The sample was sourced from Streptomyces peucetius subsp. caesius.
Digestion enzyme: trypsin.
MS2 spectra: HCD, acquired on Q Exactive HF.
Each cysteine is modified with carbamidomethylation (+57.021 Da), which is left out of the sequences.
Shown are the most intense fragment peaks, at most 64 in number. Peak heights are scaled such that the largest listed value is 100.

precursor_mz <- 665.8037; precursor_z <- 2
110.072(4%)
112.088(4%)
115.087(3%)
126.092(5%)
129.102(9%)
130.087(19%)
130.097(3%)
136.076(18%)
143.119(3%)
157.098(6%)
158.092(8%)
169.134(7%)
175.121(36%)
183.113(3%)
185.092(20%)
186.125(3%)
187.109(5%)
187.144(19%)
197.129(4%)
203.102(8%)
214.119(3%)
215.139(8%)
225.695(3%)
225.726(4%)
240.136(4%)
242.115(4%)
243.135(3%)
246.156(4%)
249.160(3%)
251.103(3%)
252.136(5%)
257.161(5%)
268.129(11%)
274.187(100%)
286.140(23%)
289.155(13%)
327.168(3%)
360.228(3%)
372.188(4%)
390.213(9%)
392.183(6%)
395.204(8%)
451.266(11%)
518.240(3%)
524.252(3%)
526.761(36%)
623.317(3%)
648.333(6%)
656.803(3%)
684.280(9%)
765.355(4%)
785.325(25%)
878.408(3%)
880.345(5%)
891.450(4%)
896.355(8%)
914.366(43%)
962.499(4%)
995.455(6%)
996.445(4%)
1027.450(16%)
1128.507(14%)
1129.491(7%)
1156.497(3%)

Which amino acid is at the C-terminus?
Arginine, i.e. R.

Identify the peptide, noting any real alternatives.
TTTIETCEGYR
Estimated probability: 99%
Other candidates: none

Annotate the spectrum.
ion	m/z
y1	175.121
y3	395.204
y4	524.252
y5	684.280
y6	785.325
y7	914.366
y8	1027.450
y9	1128.507
b2	203.102
b10	1156.497
y1-NH3	158.092
y7-H2O	896.355
b2-H2O	185.092
b3-H2O	286.140
prec-H2O++	656.803
imm R-NH3	112.088
imm Y	136.076

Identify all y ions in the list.
y1, y3, y4, y5, y6, y7, y8 and y9.

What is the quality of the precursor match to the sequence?
The calculated value is m/z 665.8008, and the resulting error is +4.3 ppm.

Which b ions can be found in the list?
b2 and b10.

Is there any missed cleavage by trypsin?
Missed sites: 0.